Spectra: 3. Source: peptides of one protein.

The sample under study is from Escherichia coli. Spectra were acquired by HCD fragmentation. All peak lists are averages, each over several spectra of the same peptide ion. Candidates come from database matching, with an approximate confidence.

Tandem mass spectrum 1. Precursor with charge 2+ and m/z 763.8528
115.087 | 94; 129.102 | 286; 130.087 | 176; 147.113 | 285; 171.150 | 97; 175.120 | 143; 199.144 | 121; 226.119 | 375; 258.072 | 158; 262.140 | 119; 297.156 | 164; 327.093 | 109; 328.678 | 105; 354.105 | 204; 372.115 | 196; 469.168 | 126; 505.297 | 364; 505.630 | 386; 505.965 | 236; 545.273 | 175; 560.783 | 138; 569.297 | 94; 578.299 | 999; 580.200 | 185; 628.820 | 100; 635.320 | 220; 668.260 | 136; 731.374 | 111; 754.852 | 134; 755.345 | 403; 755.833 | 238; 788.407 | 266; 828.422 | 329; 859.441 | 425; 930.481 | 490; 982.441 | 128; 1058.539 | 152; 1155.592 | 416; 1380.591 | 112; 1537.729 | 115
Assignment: (fo)-NDNPQAASRPWDK (0.99)
Labelled peaks: [(129.102, "y1-18"), (130.087, "y1-17"), (147.113, "y1"), (226.119, "int(PQ)"), (258.072, "b2"), (262.140, "y2"), (297.156, "int(PQA)"), (354.105, "b3-18"), (372.115, "b3"), (469.168, "b4"), (545.273, "y4"), (569.297, "y10-18^2"), (578.299, "y10^2"), (580.200, "b5-17"), (635.320, "y11^2"), (668.260, "b6"), (754.852, "precursor-18^2"), (755.345, "precursor-17^2"), (788.407, "y6"), (859.441, "y7"), (930.481, "y8"), (982.441, "b9"), (1058.539, "y9"), (1155.592, "y10"), (1380.591, "b12")]

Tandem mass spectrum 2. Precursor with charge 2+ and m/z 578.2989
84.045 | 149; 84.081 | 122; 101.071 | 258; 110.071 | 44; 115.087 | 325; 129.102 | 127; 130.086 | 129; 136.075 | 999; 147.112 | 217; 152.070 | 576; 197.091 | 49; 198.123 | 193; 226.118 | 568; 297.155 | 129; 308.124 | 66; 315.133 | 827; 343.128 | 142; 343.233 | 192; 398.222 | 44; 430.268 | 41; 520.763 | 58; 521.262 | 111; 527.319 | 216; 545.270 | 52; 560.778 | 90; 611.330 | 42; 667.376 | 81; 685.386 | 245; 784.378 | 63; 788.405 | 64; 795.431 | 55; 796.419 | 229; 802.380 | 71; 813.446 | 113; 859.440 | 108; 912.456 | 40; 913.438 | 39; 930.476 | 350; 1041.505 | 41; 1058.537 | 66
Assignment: PQAASRPWDK (0.99)
Labelled peaks: [(84.045, "imm. Q-17"), (84.081, "imm. K-17"), (101.071, "imm. Q"), (129.102, "y1-18"), (130.086, "y1-17"), (147.112, "y1"), (198.123, "a2"), (226.118, "b2"), (297.155, "b3"), (520.763, "y9-18^2"), (521.262, "y9-17^2"), (545.270, "y4"), (611.330, "b6"), (788.405, "y6"), (859.440, "y7"), (930.476, "y8"), (1041.505, "y9-17"), (1058.537, "y9")]

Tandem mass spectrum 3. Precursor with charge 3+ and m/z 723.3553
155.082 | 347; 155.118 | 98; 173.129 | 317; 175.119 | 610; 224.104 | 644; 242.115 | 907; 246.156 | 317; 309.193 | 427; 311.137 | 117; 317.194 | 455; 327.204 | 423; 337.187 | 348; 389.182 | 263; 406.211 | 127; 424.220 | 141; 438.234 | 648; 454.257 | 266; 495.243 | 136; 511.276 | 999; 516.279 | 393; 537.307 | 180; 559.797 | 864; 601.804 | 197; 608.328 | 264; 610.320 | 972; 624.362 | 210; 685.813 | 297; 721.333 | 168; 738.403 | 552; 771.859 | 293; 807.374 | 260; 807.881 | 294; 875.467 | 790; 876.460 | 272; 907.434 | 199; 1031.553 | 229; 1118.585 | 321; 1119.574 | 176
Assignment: GPSISIATAC(triox)TSGVHNIGHAAR (0.99)
Labelled peaks: [(155.082, "b2"), (175.119, "y1"), (224.104, "b3-18"), (242.115, "b3"), (246.156, "y2"), (317.194, "y3"), (337.187, "b4-18"), (424.220, "b5-18"), (438.234, "y8^2"), (454.257, "y4"), (511.276, "y5"), (516.279, "y10^2"), (537.307, "b6-18"), (559.797, "y11^2"), (601.804, "y12-17^2"), (610.320, "y12^2"), (624.362, "y6"), (685.813, "y13^2"), (721.333, "y14^2"), (738.403, "y7"), (771.859, "y15^2"), (807.374, "y16^2"), (807.881, "y16^2 M+1"), (875.467, "y8"), (876.460, "y8 M+1"), (907.434, "y18^2"), (1031.553, "y10"), (1118.585, "y11"), (1119.574, "y11 M+1")]

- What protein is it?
  3-oxoacyl-[acyl-carrier-protein] synthase 2 (fabF, P0AAI5).

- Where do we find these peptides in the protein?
  GPSISIATACTSGVHNIGHAAR (155-176), NDNPQAASRPWDK (213-225), PQAASRPWDK (216-225).

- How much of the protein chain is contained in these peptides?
  In residues: 35 of 413, or 8%.